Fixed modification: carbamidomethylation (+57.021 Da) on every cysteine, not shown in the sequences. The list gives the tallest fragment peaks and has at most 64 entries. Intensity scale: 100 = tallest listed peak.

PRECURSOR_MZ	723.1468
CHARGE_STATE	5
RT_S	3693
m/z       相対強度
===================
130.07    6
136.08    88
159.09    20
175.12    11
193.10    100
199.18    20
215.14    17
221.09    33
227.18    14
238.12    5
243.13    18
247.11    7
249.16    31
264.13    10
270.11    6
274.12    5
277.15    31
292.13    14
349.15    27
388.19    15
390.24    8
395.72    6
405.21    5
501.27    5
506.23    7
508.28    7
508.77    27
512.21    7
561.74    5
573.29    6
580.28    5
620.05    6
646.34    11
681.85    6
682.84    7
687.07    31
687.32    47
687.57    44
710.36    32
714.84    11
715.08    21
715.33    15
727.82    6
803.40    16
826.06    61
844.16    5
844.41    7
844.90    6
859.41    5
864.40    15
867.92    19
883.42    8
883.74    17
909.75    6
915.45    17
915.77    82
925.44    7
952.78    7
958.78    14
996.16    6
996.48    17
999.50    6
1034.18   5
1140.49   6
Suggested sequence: GYQYLLEPGDFRHWN[+0.9840]EWGAFQPQ[+0.9840]MQSLRR (75%); or GYQYLLEPGDFRHWN[+0.9840]EWGAFQPQMQ[+0.9840]SLRR (15%)
Protein: Beta-crystallin B1 (CRYBB1, P53674); Position in protein: 203-231; Precursor neutral mass: 3610.698 Da
Annotated peaks, taking the likeliest candidate: 136.08 is imm(Y), 159.09 is imm(W), 175.12 is y1+, 193.10 is a2+, 199.18 is int(LL-CO), 215.14 is int(LE-CO), 221.09 is b2+, 227.18 is int(LL), 243.13 is int(LE), 249.16 is int(YL-CO), 264.13 is int(YQ-CO), 270.11 is int(PGD), 277.15 is int(YL), 292.13 is int(YQ), 349.15 is b3+, 390.24 is int(YLL), 395.72 is y6++, 405.21 is int(QYL), 508.77 is y8++, 512.21 is b4+, 646.34 is y10++, 681.85 is y11++, 710.36 is y12++, 803.40 is y13++, 826.06 is y19+++, 859.41 is y14-NH3++, 864.40 is y20+++, 867.92 is y14++, 883.42 is y21+++, 883.74 is y21+++ iso1, 915.77 is y22+++, 925.44 is y15++, 958.78 is y23+++, 996.48 is y24+++, 999.50 is y8-NH3+, 1034.18 is y25+++

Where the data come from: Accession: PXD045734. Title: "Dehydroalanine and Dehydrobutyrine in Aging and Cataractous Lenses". Sample organism: Homo sapiens. The sample: material: lens fiber cells; extract: urea-soluble fraction; lens region: inner nucleus. enzyme=trypsin. Acquisition: HCD on Q Exactive.